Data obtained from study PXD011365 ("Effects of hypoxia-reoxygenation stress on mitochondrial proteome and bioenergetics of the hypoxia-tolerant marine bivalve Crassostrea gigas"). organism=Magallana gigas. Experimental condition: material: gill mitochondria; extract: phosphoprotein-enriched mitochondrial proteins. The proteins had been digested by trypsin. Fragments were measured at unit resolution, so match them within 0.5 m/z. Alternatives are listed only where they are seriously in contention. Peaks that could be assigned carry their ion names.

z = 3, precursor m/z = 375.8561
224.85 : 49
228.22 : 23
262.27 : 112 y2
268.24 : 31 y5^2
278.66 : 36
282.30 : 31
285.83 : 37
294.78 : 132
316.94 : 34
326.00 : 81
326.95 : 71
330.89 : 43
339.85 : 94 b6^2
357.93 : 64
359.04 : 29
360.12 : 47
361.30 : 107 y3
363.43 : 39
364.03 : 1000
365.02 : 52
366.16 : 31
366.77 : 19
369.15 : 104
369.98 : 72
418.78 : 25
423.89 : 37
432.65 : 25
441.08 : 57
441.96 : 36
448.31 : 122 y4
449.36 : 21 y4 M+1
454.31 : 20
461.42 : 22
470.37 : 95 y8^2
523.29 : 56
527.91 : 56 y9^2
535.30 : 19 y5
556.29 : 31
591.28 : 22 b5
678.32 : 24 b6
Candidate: ADKEFSSVSR, confident, 99%
PTMs: none | Molecular formula: C47H76N14O18 | Calculated mass: 1124.5462 Da | Error: +0.2 ppm | Share of listed intensity explained: 23%